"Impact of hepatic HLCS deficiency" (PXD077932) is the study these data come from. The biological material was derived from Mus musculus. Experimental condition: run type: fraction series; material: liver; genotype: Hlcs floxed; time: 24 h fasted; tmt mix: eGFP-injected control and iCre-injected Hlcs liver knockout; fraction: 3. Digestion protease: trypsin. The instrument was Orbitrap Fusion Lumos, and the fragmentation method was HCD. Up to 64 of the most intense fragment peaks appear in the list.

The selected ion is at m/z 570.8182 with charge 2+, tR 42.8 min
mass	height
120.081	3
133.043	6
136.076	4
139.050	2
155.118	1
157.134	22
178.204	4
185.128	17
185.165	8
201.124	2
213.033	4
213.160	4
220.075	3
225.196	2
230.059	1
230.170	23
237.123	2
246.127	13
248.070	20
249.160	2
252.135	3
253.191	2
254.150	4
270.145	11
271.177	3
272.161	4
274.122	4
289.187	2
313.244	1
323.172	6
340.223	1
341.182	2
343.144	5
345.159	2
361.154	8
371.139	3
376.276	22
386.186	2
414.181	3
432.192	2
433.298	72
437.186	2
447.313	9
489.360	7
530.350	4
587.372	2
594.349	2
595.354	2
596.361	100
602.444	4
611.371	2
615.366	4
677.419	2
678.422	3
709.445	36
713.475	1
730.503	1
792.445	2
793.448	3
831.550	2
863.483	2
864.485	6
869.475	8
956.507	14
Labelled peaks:
376.276 → y1
433.298 → y2
596.361 → y3
709.445 → y4
869.475 → y5
956.507 → y6
185.128 → b2
272.161 → b3
432.192 → b4
254.150 → b3-H2O
414.181 → b4-H2O
157.134 → a2
201.124 → internal LS
220.075 → internal SC(cam)-CO
230.059 → internal SC(cam)-H2O
246.127 → internal C(cam)L-CO
248.070 → internal SC(cam)
274.122 → internal C(cam)L
343.144 → internal LSC(cam)-H2O
361.154 → internal LSC(cam)
437.186 → internal C(cam)LY
133.043 → immonium C(cam)
136.076 → immonium Y
230.170 → intact tag
Peptide: ALSC(cam)LYGK(tmt) (0.99)
Modified residues: carbamidomethylation on C4 and a TMT 6/10/11-plex tag on K8
Monoisotopic mass: 1139.6212 Da
Matched intensity: 76%
Bond coverage: 6 of 7
Source protein: Kynurenine--oxoglutarate transaminase 3 (Kyat3, Q71RI9)
Species: Mus musculus
Precursor neutral mass: 1139.622 Da
Stretches of unproven order: A1-L2